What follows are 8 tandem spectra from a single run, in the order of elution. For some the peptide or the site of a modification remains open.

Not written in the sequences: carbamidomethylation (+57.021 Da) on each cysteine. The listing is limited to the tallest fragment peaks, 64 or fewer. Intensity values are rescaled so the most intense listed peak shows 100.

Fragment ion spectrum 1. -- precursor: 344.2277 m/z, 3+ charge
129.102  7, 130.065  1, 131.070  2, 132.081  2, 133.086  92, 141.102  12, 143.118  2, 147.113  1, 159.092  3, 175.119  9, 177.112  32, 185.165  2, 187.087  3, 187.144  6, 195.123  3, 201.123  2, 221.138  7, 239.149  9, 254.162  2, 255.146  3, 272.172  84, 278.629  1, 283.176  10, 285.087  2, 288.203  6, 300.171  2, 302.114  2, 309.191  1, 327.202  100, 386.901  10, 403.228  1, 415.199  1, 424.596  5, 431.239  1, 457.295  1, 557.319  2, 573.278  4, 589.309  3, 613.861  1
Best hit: no peptide assigned

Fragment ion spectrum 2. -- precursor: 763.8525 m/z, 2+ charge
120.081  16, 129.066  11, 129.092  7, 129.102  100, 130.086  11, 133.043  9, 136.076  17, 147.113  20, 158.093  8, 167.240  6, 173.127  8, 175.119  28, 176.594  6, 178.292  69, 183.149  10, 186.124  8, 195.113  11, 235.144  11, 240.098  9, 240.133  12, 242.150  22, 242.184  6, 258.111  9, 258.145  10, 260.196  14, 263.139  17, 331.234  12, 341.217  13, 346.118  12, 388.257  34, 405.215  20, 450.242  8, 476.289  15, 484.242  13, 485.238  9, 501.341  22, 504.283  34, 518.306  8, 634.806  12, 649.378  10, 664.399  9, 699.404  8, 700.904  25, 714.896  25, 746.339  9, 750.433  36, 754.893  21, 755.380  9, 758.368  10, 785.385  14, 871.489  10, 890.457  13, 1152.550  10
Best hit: no peptide assigned

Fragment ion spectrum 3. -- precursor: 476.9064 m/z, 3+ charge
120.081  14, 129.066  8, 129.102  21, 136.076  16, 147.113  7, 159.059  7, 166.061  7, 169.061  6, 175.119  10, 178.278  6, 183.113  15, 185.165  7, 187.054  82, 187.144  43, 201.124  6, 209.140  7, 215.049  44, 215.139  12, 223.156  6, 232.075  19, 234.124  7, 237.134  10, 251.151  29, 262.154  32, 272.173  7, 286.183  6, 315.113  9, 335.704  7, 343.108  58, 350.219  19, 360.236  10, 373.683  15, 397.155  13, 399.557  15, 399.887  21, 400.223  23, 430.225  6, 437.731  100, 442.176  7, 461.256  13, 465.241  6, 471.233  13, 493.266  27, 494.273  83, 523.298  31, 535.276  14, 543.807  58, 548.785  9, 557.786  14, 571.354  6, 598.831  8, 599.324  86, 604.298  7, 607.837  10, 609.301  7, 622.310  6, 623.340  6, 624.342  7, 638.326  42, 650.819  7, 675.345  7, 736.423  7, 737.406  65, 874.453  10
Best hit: no reliable match

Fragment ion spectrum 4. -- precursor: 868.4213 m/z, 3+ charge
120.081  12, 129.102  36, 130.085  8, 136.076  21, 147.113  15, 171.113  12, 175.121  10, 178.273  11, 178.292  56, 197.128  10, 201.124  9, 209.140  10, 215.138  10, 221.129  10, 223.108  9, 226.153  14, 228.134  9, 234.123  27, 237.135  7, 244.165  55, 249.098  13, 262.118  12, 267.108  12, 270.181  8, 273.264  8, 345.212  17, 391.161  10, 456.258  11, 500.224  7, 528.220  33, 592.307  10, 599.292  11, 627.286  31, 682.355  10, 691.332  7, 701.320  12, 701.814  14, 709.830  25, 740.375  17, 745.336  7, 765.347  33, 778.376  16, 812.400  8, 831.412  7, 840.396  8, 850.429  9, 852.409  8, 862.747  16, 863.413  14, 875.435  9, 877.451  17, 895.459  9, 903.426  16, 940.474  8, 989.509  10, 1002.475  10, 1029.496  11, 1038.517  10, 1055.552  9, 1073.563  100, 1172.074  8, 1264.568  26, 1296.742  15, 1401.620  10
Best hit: unknown

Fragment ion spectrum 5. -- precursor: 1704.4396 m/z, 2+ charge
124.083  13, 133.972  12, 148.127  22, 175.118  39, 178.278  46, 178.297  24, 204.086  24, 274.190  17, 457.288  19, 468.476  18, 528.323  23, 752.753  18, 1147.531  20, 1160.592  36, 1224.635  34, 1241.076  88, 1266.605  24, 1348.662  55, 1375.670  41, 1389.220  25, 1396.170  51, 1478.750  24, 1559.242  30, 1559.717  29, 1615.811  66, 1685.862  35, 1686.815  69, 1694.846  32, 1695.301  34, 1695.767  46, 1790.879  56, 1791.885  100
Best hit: unknown

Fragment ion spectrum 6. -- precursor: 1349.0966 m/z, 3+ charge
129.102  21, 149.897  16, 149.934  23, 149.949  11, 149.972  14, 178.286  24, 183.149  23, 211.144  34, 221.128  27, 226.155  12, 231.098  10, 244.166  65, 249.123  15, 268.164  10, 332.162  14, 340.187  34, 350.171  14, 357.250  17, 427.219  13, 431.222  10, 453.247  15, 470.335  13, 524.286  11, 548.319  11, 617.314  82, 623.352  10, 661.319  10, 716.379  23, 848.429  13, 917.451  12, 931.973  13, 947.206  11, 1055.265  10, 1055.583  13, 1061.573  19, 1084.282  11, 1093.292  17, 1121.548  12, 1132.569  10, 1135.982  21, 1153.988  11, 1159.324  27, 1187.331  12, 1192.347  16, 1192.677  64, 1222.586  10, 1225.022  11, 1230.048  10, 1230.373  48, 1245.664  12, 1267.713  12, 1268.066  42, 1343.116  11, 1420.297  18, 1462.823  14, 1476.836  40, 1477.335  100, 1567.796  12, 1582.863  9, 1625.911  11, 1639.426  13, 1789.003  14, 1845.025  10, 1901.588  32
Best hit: not identified

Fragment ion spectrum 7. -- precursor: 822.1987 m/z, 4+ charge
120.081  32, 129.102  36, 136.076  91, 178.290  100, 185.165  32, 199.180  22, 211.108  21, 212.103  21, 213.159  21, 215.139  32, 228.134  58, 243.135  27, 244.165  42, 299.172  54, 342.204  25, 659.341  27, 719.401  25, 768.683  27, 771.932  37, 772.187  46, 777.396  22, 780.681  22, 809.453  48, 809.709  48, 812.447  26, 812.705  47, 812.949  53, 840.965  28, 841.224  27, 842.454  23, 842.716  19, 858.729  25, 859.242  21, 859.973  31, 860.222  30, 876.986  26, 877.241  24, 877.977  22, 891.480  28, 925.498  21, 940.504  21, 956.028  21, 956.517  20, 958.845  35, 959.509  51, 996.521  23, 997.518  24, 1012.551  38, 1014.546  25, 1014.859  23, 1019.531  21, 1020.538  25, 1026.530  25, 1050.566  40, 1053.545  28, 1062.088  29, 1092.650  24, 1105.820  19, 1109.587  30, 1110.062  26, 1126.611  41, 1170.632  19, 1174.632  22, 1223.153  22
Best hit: VQALTTNLNLILEALKDSTEVEIVDEKMR (prob. 90%)
Species: Mus musculus
Assignments:
120.081  32 "?", 129.102  36 "?", 136.076  91 "?", 178.290  100 "?", 185.165  32 "?", 199.180  22 "?", 211.108  21 "b2-17", 212.103  21 "?", 213.159  21 "?", 215.139  32 "?", 228.134  58 "b2", 243.135  27 "?", 244.165  42 "?", 299.172  54 "b3", 342.204  25 "?", 659.341  27 "?", 719.401  25 "?", 768.683  27 "?", 771.932  37 "?", 772.187  46 "?", 777.396  22 "y6", 780.681  22 "?", 809.453  48 "?", 809.709  48 "?", 812.447  26 "?", 812.705  47 "?", 812.949  53 "?", 840.965  28 "?", 841.224  27 "?", 842.454  23 "?", 842.716  19 "?", 858.729  25 "?", 859.242  21 "?", 859.973  31 "?", 860.222  30 "?", 876.986  26 "?", 877.241  24 "?", 877.977  22 "?", 891.480  28 "y23^3", 925.498  21 "?", 940.504  21 "?", 956.028  21 "?", 956.517  20 "?", 958.845  35 "y25^3", 959.509  51 "?", 996.521  23 "?", 997.518  24 "?", 1012.551  38 "?", 1014.546  25 "?", 1014.859  23 "?", 1019.531  21 "y8", 1020.538  25 "y8 13C", 1026.530  25 "?", 1050.566  40 "?", 1053.545  28 "?", 1062.088  29 "?", 1092.650  24 "?", 1105.820  19 "?", 1109.587  30 "y19^2", 1110.062  26 "?", 1126.611  41 "?", 1170.632  19 "?", 1174.632  22 "?", 1223.153  22 "y21^2"

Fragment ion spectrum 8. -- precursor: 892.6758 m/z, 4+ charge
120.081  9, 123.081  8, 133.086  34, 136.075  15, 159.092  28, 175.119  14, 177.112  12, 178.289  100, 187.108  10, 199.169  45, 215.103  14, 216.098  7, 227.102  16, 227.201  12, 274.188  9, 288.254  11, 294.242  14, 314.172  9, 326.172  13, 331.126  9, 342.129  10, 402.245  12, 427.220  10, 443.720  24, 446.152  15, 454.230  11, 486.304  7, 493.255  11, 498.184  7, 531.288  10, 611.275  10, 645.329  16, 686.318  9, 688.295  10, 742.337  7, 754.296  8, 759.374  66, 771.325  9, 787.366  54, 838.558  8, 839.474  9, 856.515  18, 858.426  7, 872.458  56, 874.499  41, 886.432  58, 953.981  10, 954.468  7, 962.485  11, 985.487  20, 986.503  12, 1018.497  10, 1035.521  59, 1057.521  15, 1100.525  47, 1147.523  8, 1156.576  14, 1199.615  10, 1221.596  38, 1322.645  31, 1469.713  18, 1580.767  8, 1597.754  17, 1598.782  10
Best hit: unassigned
Part of the spectrum fits: TPEVTCVVVDVSQDDPEVQFTWYINNEQVR [z=4] - y1 175.119, y2 274.188, y3 402.245, b4 427.220, y4 531.288, y5 645.329, b6 688.295, y6 759.374, b7 787.366, y7 872.458, b8 886.432, y8 1035.521, b10 1100.525, y9 1221.596, y10 1322.645, y11 1469.713

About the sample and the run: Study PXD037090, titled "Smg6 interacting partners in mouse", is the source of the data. Organism(s): Mus musculus. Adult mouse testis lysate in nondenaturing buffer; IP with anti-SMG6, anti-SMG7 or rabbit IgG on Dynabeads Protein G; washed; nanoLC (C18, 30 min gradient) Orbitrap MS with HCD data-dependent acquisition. The digesting enzyme was trypsin. The mass spectrometer used was LTQ Orbitrap Elite, with HCD as the fragmentation method.